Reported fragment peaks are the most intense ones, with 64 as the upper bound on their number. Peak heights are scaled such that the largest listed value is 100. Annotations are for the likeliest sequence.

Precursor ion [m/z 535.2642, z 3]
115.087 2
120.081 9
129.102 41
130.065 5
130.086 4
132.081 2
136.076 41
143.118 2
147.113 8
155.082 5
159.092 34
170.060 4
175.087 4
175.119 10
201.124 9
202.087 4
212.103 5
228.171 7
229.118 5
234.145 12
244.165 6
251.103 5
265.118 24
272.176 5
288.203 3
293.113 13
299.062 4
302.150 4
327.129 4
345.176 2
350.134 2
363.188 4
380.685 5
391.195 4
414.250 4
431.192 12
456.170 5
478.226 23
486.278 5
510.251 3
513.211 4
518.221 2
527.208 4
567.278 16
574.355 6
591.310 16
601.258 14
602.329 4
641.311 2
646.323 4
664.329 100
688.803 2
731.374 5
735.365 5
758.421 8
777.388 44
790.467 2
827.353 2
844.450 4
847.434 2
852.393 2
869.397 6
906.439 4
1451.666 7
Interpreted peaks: {"147.11": "y1", "234.15": "y2", "363.19": "y3", "510.25": "y4", "567.28": "y5", "664.33": "y6", "735.37": "y7", "688.80": "y12(2+)", "228.17": "b2", "414.25": "b3", "129.10": "y1-H2O", "130.09": "y1-NH3", "345.18": "y3-H2O", "646.32": "y6-H2O", "852.39": "b7-NH3", "302.15": "int(PGF)", "327.13": "int(PND)", "431.19": "int(PGFE)", "456.17": "int(PNDE)", "513.21": "int(WPND)", "518.22": "int(PGFES)", "527.21": "int(PNDEA)", "120.08": "imm. F", "159.09": "imm. W"}
Peptide matches:
* VKWPNDEAPGFESK, very high
Mods: none
Theoretical neutral mass: 1602.7678 Da
Mass error: +1.8 ppm
Bond coverage: 9 of 13
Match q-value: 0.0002
Species: Nematostella vectensis
Precursor neutral mass: 1602.771 Da
Residues the ladder does not order: V1-K2, P4-E7

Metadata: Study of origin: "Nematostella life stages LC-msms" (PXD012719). The sample derives from Nematostella vectensis. Enzyme used for proteolysis: trypsin. Instrument: Q Exactive. The peak lists were processed by MaxQuant, which moves fragments of known charge to their 1+ m/z.